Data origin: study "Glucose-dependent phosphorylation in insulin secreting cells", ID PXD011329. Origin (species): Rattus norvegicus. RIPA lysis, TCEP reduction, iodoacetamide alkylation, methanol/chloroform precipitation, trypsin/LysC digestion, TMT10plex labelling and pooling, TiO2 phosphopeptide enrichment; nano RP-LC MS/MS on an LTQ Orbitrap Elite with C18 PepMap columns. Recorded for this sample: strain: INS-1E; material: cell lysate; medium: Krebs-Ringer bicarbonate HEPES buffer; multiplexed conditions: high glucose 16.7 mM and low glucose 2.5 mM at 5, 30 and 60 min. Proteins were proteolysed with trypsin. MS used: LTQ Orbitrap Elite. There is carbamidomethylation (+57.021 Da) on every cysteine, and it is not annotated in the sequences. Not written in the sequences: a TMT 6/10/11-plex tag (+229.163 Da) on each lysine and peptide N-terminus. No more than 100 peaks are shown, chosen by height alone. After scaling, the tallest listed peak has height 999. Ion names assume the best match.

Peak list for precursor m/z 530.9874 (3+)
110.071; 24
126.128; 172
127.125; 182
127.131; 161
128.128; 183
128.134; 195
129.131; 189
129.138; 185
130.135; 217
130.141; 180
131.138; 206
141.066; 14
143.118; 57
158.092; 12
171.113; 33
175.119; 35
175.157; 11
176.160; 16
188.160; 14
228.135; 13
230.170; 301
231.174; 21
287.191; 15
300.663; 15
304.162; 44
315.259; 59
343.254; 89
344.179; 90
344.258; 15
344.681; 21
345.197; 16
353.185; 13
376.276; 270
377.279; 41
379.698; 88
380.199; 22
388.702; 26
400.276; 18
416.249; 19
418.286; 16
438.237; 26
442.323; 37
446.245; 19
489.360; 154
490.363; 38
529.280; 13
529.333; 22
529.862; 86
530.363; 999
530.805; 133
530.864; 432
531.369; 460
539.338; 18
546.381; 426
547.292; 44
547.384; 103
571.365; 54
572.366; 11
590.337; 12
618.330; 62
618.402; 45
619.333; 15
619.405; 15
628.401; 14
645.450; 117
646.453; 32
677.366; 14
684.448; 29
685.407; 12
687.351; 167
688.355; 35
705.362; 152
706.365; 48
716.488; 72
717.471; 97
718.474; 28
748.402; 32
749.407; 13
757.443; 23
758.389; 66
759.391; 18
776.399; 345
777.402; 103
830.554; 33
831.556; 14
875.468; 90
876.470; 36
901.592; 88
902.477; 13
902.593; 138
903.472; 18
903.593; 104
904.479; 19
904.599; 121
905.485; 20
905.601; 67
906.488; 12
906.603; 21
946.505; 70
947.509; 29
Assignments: 126.128 -> tag reporter, 127.125 -> tag reporter, 127.131 -> tag reporter, 128.128 -> tag reporter, 128.134 -> tag reporter, 129.131 -> tag reporter, 129.138 -> tag reporter, 130.135 -> tag reporter, 130.141 -> tag reporter, 131.138 -> tag reporter, 143.118 -> AV-28 internal, 171.113 -> AV internal, 228.135 -> AVG internal, 230.170 -> intact tag, 231.174 -> intact tag 13C, 345.197 -> b1, 376.276 -> y1, 377.279 -> y1 13C, 446.245 -> b2, 489.360 -> y2, 490.363 -> y2 13C, 529.280 -> b3-18, 546.381 -> y3, 547.292 -> b3, 547.384 -> y3 13C, 590.337 -> a4, 618.330 -> b4, 619.333 -> b4 13C, 645.450 -> y4, 646.453 -> y4 13C, 677.366 -> a5, 687.351 -> b5-18, 688.355 -> b5-18 13C, 705.362 -> b5, 706.365 -> b5 13C, 716.488 -> y5, 748.402 -> a6, 749.407 -> a6 13C, 758.389 -> b6-18, 759.391 -> b6-18 13C, 776.399 -> b6, 777.402 -> b6 13C, 875.468 -> b7, 876.470 -> b7 13C, 946.505 -> b8, 947.509 -> b8 13C
Assignment: DTTASAVAVGLK
How sure: near certain
Modifications: only the fixed ones
Calculated mass: 1589.9394 Da
Error: +0.6 ppm
Intensity explained: 56%
Bond coverage: 11 of 11
Protein: Trifunctional enzyme subunit alpha, mitochondrial (Hadha, Q64428)
Location: 520-531
Protein's organism: Rattus norvegicus
Order taken from the database: none